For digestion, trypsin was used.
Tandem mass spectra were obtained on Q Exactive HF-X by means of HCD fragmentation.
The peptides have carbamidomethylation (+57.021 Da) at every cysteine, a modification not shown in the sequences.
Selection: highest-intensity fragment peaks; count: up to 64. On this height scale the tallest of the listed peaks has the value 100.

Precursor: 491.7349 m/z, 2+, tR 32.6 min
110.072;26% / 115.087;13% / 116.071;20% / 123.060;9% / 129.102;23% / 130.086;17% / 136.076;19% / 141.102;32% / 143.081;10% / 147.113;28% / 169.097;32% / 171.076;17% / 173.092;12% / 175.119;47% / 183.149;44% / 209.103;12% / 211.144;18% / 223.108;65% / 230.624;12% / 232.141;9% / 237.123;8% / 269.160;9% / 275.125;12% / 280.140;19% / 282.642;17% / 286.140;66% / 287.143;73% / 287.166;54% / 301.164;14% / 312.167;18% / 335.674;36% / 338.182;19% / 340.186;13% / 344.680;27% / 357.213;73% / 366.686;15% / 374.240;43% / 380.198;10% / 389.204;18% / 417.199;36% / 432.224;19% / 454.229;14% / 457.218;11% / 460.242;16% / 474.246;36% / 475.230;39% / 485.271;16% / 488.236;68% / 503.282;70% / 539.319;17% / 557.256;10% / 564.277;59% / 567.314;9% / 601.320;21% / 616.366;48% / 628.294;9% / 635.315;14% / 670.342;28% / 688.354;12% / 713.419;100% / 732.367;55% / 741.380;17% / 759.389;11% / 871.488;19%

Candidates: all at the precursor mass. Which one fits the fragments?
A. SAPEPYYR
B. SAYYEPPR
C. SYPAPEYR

C, peptide SYPAPEYR. Number of matched b and y ions: 2 for A, 1 for B and 7 for C.

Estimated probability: 0.99
Ions assigned:
223.108	a2
564.277	y4
732.367	y6
175.119	y1
136.076	Y immonium
338.182	y2
282.642	y4++
366.686	y6++
635.315	y5
Another precursor seems to contribute: AAHHAISAPIEGGIK (3+, m/z 491.27): b2 143.081, y1 147.113, b3 280.140, y4 374.240, b4 417.199, b5 488.236, y5 503.282, b6 601.320, y6 616.366, b7 688.354, y7 713.419, b8 759.389, y9 871.488